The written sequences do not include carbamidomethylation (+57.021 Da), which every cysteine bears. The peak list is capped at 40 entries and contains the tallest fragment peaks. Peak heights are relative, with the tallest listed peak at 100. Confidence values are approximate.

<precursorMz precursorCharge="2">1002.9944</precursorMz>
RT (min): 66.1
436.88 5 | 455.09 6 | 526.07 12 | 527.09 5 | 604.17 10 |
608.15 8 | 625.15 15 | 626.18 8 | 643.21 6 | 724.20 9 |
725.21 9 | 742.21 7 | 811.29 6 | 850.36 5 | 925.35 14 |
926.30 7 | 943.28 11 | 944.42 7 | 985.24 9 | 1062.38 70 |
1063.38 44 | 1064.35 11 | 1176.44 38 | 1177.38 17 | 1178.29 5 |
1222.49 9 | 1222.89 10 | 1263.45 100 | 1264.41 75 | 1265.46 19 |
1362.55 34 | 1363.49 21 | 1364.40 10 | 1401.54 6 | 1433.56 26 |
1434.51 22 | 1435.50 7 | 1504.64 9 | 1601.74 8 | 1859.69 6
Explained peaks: y6 604.17, y8 850.36, y10 1062.38, y11 1176.44, y12 1263.45, y13 1362.55, y14 1433.56, y15 1504.64, b7 643.21, b8 742.21, b10 943.28, b14 1401.54, b16 1601.74, b7-H2O 625.15, b8-H2O 724.20, b8-NH3 725.21, b9-H2O 811.29, b10-H2O 925.35, b10 iso1 944.42, y10 iso1 1063.38, y11 iso1 1177.38, y12 iso1 1264.41, y13 iso1 1363.49, y14 iso1 1434.51
Putative peptide: VSINSAAVSNPDFVAEAADK (confidence 90%)
Modified residues: none | Error: -2.9 ppm | Matched intensity: 81% | Backbone bonds with an ion: 9 of 19 | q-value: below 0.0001 | Neutral mass: 2003.974 Da | Residues the ladder does not order: V1-S5, P11-D12, F13-V14, A15-E16, A17-K20

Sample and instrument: Origin (species): Rhizobium cf. leguminosarum. The sample: material: whole cell lysate; treatment: sulfoquinovose. Proteins were digested with trypsin. MS instrument: LTQ Orbitrap Elite | fragmentation: CID. The fragment scans are low resolution (about ±0.5 m/z).